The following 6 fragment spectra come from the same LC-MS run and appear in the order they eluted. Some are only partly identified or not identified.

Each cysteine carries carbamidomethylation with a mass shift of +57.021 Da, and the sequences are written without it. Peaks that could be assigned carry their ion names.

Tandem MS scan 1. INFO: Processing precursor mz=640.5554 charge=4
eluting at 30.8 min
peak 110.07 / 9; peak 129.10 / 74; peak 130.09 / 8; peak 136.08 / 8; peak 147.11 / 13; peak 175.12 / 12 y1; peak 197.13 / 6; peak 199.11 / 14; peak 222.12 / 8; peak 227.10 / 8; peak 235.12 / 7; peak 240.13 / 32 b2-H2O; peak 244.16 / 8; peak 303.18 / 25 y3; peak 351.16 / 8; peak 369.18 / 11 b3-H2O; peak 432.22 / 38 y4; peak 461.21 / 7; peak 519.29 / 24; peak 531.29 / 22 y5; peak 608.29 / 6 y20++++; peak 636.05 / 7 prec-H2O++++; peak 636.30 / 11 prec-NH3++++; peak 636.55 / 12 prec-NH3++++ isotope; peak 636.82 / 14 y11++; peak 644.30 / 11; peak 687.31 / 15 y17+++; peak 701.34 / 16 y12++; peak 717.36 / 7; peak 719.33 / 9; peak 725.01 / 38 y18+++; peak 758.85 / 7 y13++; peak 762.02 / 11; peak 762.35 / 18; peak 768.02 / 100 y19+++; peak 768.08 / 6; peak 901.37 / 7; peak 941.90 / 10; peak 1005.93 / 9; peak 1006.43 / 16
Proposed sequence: EKEIEREEDEQREEAQVEAGR - 99%

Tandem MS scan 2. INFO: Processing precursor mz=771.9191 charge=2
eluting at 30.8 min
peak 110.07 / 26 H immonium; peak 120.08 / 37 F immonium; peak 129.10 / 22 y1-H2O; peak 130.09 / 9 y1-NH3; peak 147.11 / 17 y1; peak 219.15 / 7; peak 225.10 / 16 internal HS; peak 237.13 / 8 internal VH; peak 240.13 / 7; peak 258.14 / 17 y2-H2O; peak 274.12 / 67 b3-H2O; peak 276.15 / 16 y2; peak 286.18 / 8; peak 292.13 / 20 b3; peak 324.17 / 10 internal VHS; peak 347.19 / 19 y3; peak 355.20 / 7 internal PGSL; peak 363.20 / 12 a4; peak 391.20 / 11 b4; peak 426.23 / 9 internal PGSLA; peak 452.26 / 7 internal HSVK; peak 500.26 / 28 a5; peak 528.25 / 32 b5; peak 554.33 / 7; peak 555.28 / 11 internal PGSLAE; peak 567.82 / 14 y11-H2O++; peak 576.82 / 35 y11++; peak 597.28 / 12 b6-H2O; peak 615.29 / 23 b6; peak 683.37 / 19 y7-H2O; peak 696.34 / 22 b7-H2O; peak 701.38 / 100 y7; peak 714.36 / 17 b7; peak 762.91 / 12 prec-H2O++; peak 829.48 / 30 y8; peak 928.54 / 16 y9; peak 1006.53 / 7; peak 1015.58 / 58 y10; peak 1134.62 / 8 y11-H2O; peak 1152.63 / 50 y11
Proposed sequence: GSFVHSVKPGSLAEK - 99%

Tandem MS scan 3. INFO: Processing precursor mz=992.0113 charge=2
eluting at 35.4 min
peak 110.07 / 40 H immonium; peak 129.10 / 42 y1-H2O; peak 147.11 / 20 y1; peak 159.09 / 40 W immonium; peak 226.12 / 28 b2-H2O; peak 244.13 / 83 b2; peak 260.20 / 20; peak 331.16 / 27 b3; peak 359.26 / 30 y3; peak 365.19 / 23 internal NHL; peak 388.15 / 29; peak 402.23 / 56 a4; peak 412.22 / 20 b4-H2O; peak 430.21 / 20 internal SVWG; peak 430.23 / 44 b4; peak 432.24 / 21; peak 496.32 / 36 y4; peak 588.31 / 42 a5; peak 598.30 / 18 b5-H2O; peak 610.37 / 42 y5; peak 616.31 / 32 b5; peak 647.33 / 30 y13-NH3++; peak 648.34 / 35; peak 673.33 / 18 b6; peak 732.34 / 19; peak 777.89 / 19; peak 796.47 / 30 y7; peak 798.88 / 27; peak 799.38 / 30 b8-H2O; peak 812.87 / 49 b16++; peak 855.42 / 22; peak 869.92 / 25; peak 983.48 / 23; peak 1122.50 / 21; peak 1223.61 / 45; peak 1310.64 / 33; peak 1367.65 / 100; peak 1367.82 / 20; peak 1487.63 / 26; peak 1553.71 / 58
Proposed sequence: KDSVWGSGGGQQSVNHLVK - 98%

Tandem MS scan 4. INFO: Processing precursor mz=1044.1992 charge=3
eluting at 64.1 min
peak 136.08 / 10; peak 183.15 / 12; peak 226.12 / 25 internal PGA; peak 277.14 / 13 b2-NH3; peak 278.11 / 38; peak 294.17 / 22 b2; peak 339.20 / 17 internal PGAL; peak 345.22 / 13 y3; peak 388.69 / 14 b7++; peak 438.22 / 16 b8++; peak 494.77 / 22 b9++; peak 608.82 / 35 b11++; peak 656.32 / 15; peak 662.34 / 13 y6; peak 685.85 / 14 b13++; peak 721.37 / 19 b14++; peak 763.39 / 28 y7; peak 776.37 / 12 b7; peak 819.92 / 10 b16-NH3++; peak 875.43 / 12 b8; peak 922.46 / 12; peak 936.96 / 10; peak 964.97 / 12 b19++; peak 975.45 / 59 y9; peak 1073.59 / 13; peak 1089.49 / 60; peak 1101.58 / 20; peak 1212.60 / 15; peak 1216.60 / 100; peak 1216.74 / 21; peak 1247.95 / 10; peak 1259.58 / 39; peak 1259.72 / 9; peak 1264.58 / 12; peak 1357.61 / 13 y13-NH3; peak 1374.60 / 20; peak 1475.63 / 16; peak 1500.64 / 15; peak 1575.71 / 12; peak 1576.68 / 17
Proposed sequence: HRPGAQEVLIDPGALTTN(+0.98)GINPDTSTEIGR - 75%; else HRPGAQEVLIDPGALTTNGIN(+0.98)PDTSTEIGR - 15%
Same sequence; the site is what is uncertain.

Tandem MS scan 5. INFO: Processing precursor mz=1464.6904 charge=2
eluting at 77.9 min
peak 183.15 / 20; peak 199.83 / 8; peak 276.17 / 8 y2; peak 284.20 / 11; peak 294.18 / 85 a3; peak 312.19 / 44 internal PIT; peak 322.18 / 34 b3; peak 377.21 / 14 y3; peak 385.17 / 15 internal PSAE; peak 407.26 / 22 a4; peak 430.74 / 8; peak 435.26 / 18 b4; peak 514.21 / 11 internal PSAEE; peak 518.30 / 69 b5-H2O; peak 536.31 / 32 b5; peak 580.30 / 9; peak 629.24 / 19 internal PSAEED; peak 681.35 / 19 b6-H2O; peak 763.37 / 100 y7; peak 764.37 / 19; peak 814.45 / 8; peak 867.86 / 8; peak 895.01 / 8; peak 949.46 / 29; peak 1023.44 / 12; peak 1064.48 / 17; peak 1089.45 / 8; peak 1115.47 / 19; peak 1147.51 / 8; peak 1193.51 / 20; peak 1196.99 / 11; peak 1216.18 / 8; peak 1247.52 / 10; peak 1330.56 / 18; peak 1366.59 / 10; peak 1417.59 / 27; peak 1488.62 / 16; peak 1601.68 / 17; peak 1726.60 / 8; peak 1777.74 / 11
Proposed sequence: (-17.03)-QLPITYPSAEEDLASHEDSVPSAMTTR - 90%

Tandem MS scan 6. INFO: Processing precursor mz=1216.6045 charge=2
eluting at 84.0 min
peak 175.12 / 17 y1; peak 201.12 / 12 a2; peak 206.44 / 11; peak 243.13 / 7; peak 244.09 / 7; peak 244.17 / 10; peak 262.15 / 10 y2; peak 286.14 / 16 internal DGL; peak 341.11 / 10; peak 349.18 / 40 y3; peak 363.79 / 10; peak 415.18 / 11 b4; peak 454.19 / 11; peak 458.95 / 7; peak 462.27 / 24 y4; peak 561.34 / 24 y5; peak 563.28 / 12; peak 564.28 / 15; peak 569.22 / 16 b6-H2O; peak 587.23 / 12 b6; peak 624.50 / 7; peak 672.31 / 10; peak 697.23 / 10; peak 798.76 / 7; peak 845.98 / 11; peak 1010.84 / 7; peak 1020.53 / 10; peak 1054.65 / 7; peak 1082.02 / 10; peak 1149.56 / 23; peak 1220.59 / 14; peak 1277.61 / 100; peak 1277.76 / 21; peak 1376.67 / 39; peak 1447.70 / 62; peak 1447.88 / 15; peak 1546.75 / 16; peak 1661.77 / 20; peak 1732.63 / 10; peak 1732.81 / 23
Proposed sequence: DLEGDGLADVAVGAESQMIVLSSR - 90%

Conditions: Sample organism: Homo sapiens. Sample conditions: clinical group: histologically normal; time: adult; material: CD8+ T cells; extract: basic reversed-phase peptide fractionation; method: basic reversed-phase fractionation, LTQ Orbitrap Elite; fraction: 10. The sample was digested using trypsin. Fragmentation: HCD.